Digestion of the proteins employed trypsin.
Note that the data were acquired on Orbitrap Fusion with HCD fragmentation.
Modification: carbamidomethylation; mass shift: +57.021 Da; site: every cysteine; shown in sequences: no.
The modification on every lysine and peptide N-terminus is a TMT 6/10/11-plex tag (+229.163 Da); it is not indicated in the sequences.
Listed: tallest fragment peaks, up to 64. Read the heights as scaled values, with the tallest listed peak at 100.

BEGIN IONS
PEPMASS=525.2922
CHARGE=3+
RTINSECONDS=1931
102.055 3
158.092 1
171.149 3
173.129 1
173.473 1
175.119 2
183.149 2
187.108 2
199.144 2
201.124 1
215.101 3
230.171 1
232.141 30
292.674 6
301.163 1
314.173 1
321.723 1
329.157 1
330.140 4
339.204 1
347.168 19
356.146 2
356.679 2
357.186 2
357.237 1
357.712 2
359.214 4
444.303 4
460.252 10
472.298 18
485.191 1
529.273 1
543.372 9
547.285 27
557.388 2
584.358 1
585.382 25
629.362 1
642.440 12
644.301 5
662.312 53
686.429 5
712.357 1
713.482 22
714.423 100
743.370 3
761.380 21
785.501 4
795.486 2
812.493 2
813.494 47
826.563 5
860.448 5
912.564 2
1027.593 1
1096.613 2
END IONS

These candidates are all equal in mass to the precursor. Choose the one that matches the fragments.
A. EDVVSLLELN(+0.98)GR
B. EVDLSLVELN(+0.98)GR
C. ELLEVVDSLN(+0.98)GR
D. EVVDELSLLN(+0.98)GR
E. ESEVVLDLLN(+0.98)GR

Option C, ELLEVVDSLN(+0.98)GR. For the b and y ions, the match counts are 5 for A, 5 for B, 15 for C, 5 for D and 5 for E.

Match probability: 0.99
Peak labels: {"y_1": 175.119, "y_2": 232.141, "y_3": 347.168, "y_4": 460.252, "y_5": 547.285, "y_6": 662.312, "y_7": 761.380, "y_8": 860.448, "b_1": 359.214, "b_2": 472.298, "b_3": 585.382, "b_4": 714.423, "b_5": 813.494, "b_6": 912.564, "b_7": 1027.593, "y_1-NH3": 158.092, "y_3-H2O": 329.157, "y_3-NH3": 330.140, "y_5-H2O": 529.273, "y_6-H2O": 644.301, "y_7-H2O": 743.370, "b_5-H2O": 795.486, "b_8-H2O": 1096.613, "a_2": 444.303, "a_3": 557.388, "a_4": 686.429, "a_5": 785.501, "internal VV-CO": 171.149, "internal SL-CO": 173.129, "internal VD-CO": 187.108, "internal VV": 199.144, "internal SL": 201.124, "internal VD": 215.101, "internal VVD": 314.173, "imm E": 102.055, "cleaved tag": 230.171}